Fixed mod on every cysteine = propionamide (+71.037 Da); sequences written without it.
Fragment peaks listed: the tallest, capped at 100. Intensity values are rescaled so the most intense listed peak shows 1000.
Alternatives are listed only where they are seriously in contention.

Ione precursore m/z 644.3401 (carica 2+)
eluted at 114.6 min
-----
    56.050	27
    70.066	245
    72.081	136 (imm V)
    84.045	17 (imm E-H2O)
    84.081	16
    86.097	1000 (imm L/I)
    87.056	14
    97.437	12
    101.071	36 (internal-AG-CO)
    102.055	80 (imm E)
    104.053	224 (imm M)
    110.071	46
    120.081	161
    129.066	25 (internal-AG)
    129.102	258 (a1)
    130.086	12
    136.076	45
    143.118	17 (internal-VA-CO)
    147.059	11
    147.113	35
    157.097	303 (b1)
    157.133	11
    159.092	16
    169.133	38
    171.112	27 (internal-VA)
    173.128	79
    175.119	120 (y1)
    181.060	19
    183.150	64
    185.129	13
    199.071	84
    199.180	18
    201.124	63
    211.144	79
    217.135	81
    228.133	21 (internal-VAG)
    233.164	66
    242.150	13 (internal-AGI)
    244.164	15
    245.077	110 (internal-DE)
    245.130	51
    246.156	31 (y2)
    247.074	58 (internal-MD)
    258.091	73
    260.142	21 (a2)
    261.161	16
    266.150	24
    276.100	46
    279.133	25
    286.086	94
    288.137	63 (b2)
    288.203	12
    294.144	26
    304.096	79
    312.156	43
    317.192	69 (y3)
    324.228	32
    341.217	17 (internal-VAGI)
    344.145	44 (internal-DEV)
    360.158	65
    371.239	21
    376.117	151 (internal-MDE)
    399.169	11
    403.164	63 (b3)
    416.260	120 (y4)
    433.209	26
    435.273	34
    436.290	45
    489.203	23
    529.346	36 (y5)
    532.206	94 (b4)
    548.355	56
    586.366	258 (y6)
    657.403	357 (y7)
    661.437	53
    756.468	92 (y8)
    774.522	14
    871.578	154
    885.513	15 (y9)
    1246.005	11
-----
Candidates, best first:
* [Carbamyl]-LMDEVAGIVAAR (probable)
Chemical formula: C54H94N16O18S
Error: +0.3 ppm
Explained intensity: 63%
Backbone bonds with an ion: 11 of 11
Source protein: Cytosolic acyl coenzyme A thioester hydrolase (ACOT7, O00154)
Neutral mass: 1286.666 Da
Order taken from the database: none

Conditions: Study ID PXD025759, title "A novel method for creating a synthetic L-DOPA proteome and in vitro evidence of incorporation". The sample analysed here came from Homo sapiens. Sample details: strain: SH-SY5Y; material: cell lysate tryptic digest (pooled, untreated cells); treatment: none (unconverted control digest); dose: none. Digested with trypsin. The instrument used was Q Exactive.